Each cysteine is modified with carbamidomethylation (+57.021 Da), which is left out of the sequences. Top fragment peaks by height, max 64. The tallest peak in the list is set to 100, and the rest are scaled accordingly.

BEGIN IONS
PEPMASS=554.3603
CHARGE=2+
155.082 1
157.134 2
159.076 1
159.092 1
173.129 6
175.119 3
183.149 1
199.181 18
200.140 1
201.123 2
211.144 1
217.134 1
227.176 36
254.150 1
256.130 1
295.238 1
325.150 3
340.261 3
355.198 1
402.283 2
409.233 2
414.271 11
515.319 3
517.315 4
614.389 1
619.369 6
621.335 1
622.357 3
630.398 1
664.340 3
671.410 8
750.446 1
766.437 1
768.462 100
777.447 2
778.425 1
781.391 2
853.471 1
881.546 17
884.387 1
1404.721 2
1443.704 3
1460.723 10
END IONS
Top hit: LLLPGVTPGIK 0.99
Mods: none
Mass error: -0.3 ppm
Cleavage: one end was not made by the enzyme
Residues the ladder does not order: P8-K11
Explained peaks:
414.271	y4
515.319	y5
614.389	y6
671.410	y7
768.462	y8
881.546	y9
227.176	b2
340.261	b3
750.446	y8-H2O
199.181	a2
155.082	internal PG
173.129	internal VT-CO
183.149	internal LP-CO
201.123	internal VT
211.144	internal LP
254.150	internal PGV
256.130	internal TPG
355.198	internal PGVT

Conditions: The sample originates from Verticillium dahliae JR2. enzyme=trypsin. The peptides were measured on Q Exactive HF. Multiply charged fragments may be listed at their singly charged m/z, since the data were charge-deconvoluted.